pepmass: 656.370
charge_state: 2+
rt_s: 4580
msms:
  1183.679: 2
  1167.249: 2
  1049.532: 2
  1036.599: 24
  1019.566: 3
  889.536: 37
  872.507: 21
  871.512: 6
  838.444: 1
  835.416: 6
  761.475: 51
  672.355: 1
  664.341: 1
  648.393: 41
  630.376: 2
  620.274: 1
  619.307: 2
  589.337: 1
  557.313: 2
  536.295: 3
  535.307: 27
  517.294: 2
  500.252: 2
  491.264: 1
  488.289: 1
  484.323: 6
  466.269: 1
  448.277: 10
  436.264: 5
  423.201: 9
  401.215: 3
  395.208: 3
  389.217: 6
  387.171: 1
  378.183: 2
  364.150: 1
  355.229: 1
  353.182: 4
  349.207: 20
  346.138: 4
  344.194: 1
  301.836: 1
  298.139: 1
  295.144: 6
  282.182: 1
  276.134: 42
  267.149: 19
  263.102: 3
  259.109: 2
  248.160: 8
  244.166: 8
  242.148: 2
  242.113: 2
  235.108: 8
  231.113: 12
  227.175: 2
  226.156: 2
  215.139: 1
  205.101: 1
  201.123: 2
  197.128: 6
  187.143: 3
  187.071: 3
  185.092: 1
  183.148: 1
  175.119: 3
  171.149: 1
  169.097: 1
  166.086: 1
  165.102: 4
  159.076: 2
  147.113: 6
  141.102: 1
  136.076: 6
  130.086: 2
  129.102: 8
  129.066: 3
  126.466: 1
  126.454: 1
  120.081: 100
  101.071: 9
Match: GAFFQLLSVTTK (near certain, 99%)
Modifications: none; Elemental formula: C62H98N14O17; Calculated mass: 1310.7234 Da; Source protein: Uncharacterized protein (SMACR_06077, A0A8S8ZRW3); Organism: Sordaria macrospora; Residues whose order the peaks leave open: G1-A2
Explained peaks: 120.081: Imm-F; 761.475: y(7); 276.134: b(3); 648.393: y(6); 889.536: y(8); 535.307: y(5); 1036.599: y(9); 872.507: y(8)-NH3; 349.207: y(3); 267.149: internal FF-CO; 448.277: y(4); 101.071: a(2); 423.201: b(4); 129.102: y(1)-H2O; 248.160: y(2); 871.512: y(8)-H2O; 147.113: y(1); 295.144: internal FF; 389.217: internal FQL; 436.264: y(8)-H2O^2+; 395.208: a(4); 129.066: b(2); 1019.566: y(9)-NH3; 201.123: internal LS; 242.148: internal QL; 517.294: y(5)-H2O; 630.376: y(6)-H2O; 227.175: internal LL; 130.086: y(1)-NH3; 1183.679: y(10); 664.341: b(6)

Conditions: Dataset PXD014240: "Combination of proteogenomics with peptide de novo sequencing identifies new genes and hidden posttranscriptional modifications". Sampled organism(s): Sordaria macrospora. Proteogenomics study refining the genome annotation of the model fungus Sordaria macrospora by combining database searches, six-frame translation and de novo peptide sequencing. Wild-type mycelium was grown in different media (BMM, CM, SWG) and for different times (2 to 7 days) to cover developmental and physiological states, including detection of A-to-I RNA editing events. Proteolytic enzyme: trypsin.